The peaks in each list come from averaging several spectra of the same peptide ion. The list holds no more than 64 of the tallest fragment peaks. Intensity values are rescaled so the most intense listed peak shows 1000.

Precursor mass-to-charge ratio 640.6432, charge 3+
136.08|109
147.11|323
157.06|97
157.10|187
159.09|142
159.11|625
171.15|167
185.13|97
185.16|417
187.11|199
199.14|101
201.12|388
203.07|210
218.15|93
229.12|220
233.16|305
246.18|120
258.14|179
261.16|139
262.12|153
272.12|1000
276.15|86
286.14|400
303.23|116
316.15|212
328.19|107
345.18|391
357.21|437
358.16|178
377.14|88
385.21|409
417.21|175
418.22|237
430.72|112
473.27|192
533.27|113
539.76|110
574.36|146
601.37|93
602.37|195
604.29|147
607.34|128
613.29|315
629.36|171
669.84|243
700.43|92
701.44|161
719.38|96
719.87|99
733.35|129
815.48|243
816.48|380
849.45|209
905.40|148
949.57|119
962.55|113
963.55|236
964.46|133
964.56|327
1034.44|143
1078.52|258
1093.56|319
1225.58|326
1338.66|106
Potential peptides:
  VGDIVIFNDGYGVKS[+79.9663]EK [firm, 99%]
Modifications: phosphorylation on S15
Formula: C83H131N20O30P
Calculated monoisotopic mass: 1918.9078 Da
Matched intensity: 43%
Backbone bonds with an ion: 5 of 16
Source protein: Co-chaperonin GroES (groES, P0A6F9)
Protein positions: 61-77
Organism: Escherichia coli
Stretches of unproven order: V1-G2, V5-S15
Ions assigned: 136.08 -> imm Y, 147.11 -> y1+, 157.10 -> b2+, 258.14 -> y2-H2O+, 272.12 -> b3+, 276.15 -> y2+, 286.14 -> internal-GDI, 328.19 -> internal-DIV, 345.18 -> y3-H3PO4+, 357.21 -> a4+, 377.14 -> internal-FND, 385.21 -> b4+, 473.27 -> y4-H3PO4+, 539.76 -> y10-H3PO4++, 613.29 -> y11-H3PO4++, 629.36 -> y6-H3PO4+, 669.84 -> y12-H3PO4++, 719.38 -> y13-H3PO4++, 719.87 -> y13-H3PO4++ iso1, 849.45 -> y8-H3PO4+, 1078.52 -> y10-H3PO4+, 1225.58 -> y11-H3PO4+, 1338.66 -> y12-H3PO4+

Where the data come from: Species sampled: Escherichia coli. The fragments were produced by HCD.